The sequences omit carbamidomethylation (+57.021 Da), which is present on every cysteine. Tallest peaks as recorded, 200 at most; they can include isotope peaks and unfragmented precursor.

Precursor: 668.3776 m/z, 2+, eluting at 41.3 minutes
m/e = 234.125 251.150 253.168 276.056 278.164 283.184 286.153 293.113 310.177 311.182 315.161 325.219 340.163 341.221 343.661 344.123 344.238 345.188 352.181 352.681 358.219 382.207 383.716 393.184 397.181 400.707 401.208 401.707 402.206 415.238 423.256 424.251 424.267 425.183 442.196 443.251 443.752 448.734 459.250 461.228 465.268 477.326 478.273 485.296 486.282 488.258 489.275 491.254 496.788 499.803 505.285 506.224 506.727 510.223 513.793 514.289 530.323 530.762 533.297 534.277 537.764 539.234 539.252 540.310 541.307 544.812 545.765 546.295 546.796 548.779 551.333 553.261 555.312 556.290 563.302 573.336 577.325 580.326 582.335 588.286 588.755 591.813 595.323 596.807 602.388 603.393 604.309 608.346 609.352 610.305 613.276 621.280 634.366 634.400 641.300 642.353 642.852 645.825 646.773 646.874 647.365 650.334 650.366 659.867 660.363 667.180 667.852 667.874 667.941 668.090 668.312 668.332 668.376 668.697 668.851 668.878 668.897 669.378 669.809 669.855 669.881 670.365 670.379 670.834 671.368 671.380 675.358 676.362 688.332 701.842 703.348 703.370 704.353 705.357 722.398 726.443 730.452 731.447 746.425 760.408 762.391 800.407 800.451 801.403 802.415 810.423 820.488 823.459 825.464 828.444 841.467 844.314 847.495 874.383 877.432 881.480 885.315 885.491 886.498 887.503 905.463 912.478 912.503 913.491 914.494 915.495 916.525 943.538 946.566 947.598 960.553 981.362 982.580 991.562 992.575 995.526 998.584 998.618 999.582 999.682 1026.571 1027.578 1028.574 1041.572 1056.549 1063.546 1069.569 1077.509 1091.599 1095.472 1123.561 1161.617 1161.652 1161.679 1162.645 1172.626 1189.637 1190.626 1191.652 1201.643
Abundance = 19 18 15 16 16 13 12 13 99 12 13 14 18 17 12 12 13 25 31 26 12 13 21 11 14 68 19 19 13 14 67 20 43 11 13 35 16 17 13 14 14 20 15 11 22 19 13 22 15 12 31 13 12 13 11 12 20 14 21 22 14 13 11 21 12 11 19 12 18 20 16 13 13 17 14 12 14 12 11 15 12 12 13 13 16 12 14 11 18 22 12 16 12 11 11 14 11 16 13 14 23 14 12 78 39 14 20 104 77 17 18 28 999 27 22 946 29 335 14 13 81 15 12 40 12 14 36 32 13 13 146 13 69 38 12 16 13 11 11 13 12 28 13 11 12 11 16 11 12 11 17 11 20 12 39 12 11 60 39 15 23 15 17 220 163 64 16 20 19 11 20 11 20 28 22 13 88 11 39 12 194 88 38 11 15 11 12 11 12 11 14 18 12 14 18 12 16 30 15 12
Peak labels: 310.177 = y2, 423.256 = y3, 991.562 = y8, 345.188 = b3, 556.290 = b5, 703.348 = b6, 352.181 = b6²⁺, 800.407 = b7, 400.707 = b7²⁺, 913.491 = b8, 1026.571 = b9, 513.793 = b9²⁺, 1189.637 = b10, 595.323 = b10²⁺, 539.252 = b5-NH3, 448.734 = b8-NH3²⁺, 675.358 = a6, 885.491 = a8, 998.584 = a9, 659.867 = precursor-NH3²⁺, 668.376 = precursor²⁺, 311.182 = y2 isotope, 352.681 = b6²⁺ isotope, 401.208 = b7²⁺ isotope, 401.707 = b7²⁺ 2nd isotope, 402.206 = b7²⁺ 3rd isotope, 660.363 = precursor-NH3²⁺ isotope, 668.878 = precursor²⁺ isotope, 669.378 = precursor²⁺ 2nd isotope, 669.881 = precursor²⁺ 3rd isotope, 676.362 = a6 isotope, 704.353 = b6 isotope, 705.357 = b6 2nd isotope, 801.403 = b7 isotope, 886.498 = a8 isotope, 887.503 = a8 2nd isotope, 914.494 = b8 isotope, 915.495 = b8 2nd isotope, 999.582 = a9 isotope, 1027.578 = b9 isotope, 1028.574 = b9 2nd isotope
ID: TSRPNFPILYK
P(correct): 0.65
Other candidates: TSRPNFPIIYK (0.35)
These differ only by I and L, which have the same mass.

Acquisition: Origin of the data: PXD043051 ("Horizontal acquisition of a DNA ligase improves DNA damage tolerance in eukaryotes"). The sample is from Adineta vaga. Sample conditions: material: whole animal soluble protein extract. Peptides were generated by digestion with trypsin. MS used: timsTOF Pro.